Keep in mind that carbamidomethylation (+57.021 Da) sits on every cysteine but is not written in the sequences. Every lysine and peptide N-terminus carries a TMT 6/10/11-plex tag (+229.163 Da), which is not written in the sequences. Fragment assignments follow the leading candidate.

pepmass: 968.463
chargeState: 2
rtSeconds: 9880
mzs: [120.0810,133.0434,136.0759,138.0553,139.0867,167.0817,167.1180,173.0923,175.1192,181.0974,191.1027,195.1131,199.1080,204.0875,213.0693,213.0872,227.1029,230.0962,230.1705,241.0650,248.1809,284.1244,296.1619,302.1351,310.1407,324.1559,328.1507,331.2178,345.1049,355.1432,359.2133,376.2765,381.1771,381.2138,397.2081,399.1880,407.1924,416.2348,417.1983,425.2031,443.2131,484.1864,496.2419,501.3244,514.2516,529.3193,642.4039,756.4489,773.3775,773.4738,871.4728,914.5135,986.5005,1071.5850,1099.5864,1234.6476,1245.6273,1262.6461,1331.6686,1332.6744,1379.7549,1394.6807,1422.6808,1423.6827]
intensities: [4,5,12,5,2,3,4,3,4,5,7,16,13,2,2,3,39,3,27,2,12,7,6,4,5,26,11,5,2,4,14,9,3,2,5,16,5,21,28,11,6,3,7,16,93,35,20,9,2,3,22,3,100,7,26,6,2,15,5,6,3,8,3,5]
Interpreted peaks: y2 (191.1027) | y4 (417.1983) | y5 (514.2516) | b1 (359.2133) | b2 (416.2348) | b3 (529.3193) | b4 (642.4039) | b5 (756.4489) | b6 (871.4728) | b7 (986.5005) | b8 (1099.5864) | b9 (1262.6461) | b10 (1422.6808) | y2-H2O (173.0923) | y3-H2O (302.1351) | y4-H2O (399.1880) | y5-H2O (496.2419) | b9-NH3 (1245.6273) | a1 (331.2178) | a3 (501.3244) | a8 (1071.5850) | a9 (1234.6476) | a10 (1394.6807) | internal PP-CO (167.1180) | internal PP (195.1131) | internal PE-CO (199.1080) | internal PE (227.1029) | internal PET-H2O (310.1407) | internal PPE (324.1559) | internal PET (328.1507) | internal NDD (345.1049) | internal CPP (355.1432) | internal PPET (425.2031) | internal CPPE (484.1864) | immonium C(cam) (133.0434) | immonium Y (136.0759) | cleaved tag (230.1705) | b10 iso1 (1423.6827)
Proposed sequence: EGILNDDIYCPPETA
P(correct): 99%
Molecular formula: C81[13C]4H131N18[15N]O30S | Calculated mass: 1934.9134 Da | Share of listed intensity explained: 85% | Backbone bonds with an ion: 12 of 14 | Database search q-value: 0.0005 | Taxon: Homo sapiens | Neutral mass: 1934.911 Da | Stretches of unproven order: P12-E13, T14-A15

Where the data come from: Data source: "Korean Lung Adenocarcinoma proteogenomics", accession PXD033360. The sample under study is from Homo sapiens. Experimental condition: material: lung tissue; clinical group: never-smoker lung adenocarcinoma without EGFR or ALK alteration; extract: tryptic peptides, high-pH reversed-phase fraction, global proteome; fraction: 12. Enzyme: trypsin. Data were collected with HCD fragmentation on Q Exactive.